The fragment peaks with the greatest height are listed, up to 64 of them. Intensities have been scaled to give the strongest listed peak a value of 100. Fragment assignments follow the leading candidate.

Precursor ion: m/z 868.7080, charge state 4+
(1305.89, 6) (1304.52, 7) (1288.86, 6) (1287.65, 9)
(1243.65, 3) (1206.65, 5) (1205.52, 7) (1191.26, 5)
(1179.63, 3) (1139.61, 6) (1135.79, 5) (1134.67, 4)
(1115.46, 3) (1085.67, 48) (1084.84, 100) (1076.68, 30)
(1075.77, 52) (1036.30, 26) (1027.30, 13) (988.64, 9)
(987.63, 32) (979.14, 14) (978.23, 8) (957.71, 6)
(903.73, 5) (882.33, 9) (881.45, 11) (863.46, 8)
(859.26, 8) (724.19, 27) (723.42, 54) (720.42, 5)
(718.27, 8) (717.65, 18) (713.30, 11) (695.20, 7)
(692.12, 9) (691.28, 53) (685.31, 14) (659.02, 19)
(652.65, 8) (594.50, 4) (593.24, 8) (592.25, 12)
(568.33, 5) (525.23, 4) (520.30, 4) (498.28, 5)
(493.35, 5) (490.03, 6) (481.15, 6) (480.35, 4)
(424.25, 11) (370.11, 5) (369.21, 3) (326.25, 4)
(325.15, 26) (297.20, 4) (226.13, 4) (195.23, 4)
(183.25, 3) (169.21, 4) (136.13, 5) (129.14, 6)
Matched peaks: y3 = 369.21; y4 = 525.23; y8^2 = 520.30; y16^2 = 903.73; y18^2 = 987.63; y18^3 = 659.02; y19^2 = 1036.30; y19^3 = 691.28; y20^2 = 1084.84; y20^3 = 723.42; y22^2 = 1191.26; b4 = 370.11; b5 = 498.28; b7 = 713.30; b9 = 881.45; b12 = 1205.52; b13 = 1304.52; y19-H2O^2 = 1027.30; y20-H2O^2 = 1075.77; b5-H2O = 480.35; b5-NH3 = 481.15; b6-NH3 = 568.33; b9-H2O = 863.46; b12+i = 1206.65
Call: QSGPQSQPAPLNVPPPAAPVLGTIN[Deamidated]DENRRPPR
Confidence in the match: leaning, 65%
Alternative assignments: QSGPQSQPAPLNVPPPAAPVLGTINDEN[Deamidated]RRPPR, doubtful, 10%; QSGPQSQPAPLNVPPPAAPVLGTINDENR[Deamidated]RPPR, doubtful, 5%
The doubt is over which residue is modified.
Observed mass: 3470.803 Da

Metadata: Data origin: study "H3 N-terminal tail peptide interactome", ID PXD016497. Biological source: Xenopus laevis. Streptavidin beads carrying biotinylated H3.3 tail peptides incubated with interphase or mitotic egg extracts, washed, on-bead trypsin/LysC digestion, C18 StageTip desalting; RSLCnano nanoLC coupled to an Orbitrap Fusion Tribrid; Sequest HF search (Proteome Discoverer). Sample details: material: egg extract; extract: biotinylated H3.3 N-terminal tail peptide pull-down, streptavidin beads. Digestion protease: trypsin. Tandem mass spectra were obtained by HCD. Fragment tolerance: 0.5 m/z.